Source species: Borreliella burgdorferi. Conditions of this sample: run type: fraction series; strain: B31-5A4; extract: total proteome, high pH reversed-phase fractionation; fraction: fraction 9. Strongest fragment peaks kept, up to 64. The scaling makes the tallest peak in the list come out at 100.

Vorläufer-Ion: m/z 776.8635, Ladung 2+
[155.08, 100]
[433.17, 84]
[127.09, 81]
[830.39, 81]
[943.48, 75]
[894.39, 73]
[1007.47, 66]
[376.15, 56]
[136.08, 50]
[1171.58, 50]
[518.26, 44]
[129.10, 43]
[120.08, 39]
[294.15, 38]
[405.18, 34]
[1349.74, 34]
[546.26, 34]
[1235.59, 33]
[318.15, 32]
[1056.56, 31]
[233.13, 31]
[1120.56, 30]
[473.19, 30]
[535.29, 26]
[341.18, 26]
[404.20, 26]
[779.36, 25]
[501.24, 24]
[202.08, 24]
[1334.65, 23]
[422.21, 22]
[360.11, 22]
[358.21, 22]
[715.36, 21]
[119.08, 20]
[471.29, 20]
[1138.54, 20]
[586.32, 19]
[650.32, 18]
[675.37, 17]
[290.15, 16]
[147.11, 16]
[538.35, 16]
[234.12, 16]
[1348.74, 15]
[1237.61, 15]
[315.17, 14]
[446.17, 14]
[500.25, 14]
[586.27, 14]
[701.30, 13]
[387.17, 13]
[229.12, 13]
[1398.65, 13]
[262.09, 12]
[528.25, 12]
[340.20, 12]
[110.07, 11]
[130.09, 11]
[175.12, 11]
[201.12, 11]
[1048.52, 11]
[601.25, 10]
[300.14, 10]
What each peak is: 147.11 [y(1)], 294.15 [y(2)], 422.21 [y(3)], 535.29 [y(4)], 650.32 [y(5)], 779.36 [y(6)], 894.39 [y(7)], 1007.47 [y(8)], 1120.56 [y(9)], 1235.59 [y(10)], 1398.65 [y(11)], 155.08 [b(2)], 318.15 [b(3)], 433.17 [b(4)], 546.26 [b(5)], 129.10 [y(1)-H2O], 130.09 [y(1)-NH3], 358.21 [y(3)-CH4SO], 404.20 [y(3)-H2O], 405.18 [y(3)-NH3], 471.29 [y(4)-CH4SO], 518.26 [y(4)-NH3], 586.32 [y(5)-CH4SO], 715.36 [y(6)-CH4SO], 830.39 [y(7)-CH4SO], 943.48 [y(8)-CH4SO], 1056.56 [y(9)-CH4SO], 1171.58 [y(10)-CH4SO], 1334.65 [y(11)-CH4SO], 300.14 [b(3)-H2O], 528.25 [b(5)-H2O], 127.09 [a(2)], 290.15 [a(3)], 201.12 [int. DL-CO], 229.12 [int. DL], 360.11 [int. DED], 376.15 [int. PYD], 473.19 [int. IDED], 136.08 [Imm-Y]
ID: GPYDLIDEDIQM[Oxidation]K (99%)
Modified residues: oxidation on M12; Formula: C67H105N15O25S; Theoretical neutral mass: 1551.7127 Da; Error: -0.1 ppm; Explained intensity: 76%; Bonds covered: 11 of 12; Residues the ladder does not order: G1-P2